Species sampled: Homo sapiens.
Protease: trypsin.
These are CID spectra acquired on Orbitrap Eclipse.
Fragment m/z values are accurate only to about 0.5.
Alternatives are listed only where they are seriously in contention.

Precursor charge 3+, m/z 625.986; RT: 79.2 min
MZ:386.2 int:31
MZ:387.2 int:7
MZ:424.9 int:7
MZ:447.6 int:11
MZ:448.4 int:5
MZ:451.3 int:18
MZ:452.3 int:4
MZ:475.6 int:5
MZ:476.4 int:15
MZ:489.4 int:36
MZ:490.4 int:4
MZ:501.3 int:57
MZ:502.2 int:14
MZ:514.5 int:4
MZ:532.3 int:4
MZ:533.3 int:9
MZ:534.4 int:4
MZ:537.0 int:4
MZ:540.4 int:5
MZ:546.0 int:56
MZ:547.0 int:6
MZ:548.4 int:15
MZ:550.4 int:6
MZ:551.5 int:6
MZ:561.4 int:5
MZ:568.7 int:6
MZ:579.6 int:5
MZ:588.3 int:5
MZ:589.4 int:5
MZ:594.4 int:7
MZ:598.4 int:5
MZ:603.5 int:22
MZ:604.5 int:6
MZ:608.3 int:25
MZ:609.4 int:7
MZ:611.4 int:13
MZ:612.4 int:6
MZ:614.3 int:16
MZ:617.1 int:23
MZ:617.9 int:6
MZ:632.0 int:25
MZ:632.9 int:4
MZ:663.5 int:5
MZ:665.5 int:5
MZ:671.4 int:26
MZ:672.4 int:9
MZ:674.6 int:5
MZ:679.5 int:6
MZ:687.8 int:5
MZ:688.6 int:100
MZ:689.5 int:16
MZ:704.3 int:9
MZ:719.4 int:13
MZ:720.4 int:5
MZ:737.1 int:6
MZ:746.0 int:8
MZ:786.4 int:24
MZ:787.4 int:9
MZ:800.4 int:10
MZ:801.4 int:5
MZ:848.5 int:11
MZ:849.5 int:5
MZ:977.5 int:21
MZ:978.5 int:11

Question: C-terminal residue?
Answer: Arginine, written R.

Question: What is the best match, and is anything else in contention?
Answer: [TMTpro]-EVWEELDGLDPNR, 0.99

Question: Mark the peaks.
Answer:
m/z 688.6: b9^2
m/z 501.3: y4
m/z 546.0: b6^2
m/z 489.4: b5^2
m/z 386.2: y3
m/z 671.4: y6
m/z 632.0: b8^2
m/z 786.4: y7
m/z 603.5: b7^2
m/z 977.5: b5
m/z 614.3: y5
m/z 502.2: y4 M+1
m/z 719.4: b3
m/z 848.5: b4
m/z 978.5: b5 M+1
m/z 533.3: b2
m/z 787.4: y7 M+1
m/z 387.2: y3 M+1
m/z 849.5: b4 M+1
m/z 720.4: b3 M+1
m/z 534.4: b2 M+1

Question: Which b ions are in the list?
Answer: b2, b3, b4, b5, b6, b7, b8 and b9.